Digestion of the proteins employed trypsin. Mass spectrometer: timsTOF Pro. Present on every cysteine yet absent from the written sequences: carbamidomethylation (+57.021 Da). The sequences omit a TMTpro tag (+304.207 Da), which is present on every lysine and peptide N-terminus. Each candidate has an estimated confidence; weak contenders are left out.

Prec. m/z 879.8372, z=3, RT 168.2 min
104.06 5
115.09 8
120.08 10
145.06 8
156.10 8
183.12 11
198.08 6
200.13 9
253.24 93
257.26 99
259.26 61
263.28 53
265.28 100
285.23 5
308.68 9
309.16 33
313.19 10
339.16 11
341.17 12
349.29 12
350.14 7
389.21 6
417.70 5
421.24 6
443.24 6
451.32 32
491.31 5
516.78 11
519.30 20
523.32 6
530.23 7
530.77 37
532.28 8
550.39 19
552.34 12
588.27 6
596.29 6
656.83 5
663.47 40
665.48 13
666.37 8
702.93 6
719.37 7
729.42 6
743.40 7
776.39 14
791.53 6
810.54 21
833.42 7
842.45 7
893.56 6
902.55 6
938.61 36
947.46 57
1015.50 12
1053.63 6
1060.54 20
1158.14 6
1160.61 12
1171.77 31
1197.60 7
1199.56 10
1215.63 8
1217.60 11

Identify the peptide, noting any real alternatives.
DVPCGNIVGLVGVDQFLVK
Estimated confidence: almost certain, 99%

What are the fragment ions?
947.46 (b(6)), 663.47 (y(3)), 938.61 (y(5)), 451.32 (y(1)), 810.54 (y(4)), 519.30 (b(2)), 1060.54 (b(7)), 550.39 (y(2)), 776.39 (b(4)), 120.08 (imm F), 833.42 (b(5)), 702.93 (y(10)-NH3^2), 1053.63 (y(6)), 491.31 (a(2))

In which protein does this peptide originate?
Elongation factor 2 (EEF2, P09445), residues 463 to 481; the same sequence is also encoded elsewhere (other genes: 3).

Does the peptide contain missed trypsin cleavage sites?
Zero missed sites.